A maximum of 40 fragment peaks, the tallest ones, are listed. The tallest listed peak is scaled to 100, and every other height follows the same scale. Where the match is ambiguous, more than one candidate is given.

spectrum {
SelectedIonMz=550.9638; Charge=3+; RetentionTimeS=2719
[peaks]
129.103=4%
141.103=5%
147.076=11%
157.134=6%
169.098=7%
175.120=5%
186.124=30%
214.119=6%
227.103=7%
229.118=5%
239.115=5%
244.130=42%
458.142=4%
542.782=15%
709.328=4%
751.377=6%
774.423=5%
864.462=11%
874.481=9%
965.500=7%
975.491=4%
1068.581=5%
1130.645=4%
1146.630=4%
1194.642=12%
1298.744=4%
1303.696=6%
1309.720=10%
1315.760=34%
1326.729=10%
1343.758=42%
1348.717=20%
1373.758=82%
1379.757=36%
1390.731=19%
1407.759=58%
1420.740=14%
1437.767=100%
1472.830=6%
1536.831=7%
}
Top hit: NVARPM(ox)VQRLPEPQ
How sure: fairly confident
Mods: oxidation on M6 | Intensity explained: 61% | Bond coverage: 5 of 13 | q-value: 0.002 | Precursor neutral mass: 1649.870 Da | Residues the ladder does not order: A3-R9, L10-E12
Matched peaks: [(1437.767, "y12"), (1407.759, "b12"), (244.130, "y2"), (1343.758, "b12-CH4SO"), (1379.757, "a12"), (186.124, "a2"), (1348.717, "y11-H2O"), (1390.731, "b12-NH3"), (1420.740, "y12-NH3"), (147.076, "y1"), (1536.831, "y13"), (227.103, "y2-NH3"), (214.119, "b2"), (1472.830, "y13-CH4SO"), (1068.581, "b9"), (1146.630, "y10-CH4SO")]

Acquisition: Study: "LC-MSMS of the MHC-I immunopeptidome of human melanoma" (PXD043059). The biological source of the sample is Homo sapiens. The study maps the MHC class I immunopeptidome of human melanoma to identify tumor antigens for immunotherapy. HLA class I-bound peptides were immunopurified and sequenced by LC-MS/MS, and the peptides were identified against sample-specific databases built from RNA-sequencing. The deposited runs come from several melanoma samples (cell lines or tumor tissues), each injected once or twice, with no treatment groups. Experimental condition: extract: MHC class I immunoprecipitated peptides. Peptides analyzed as is, no protease digest. Analysis was carried out on orbitrap.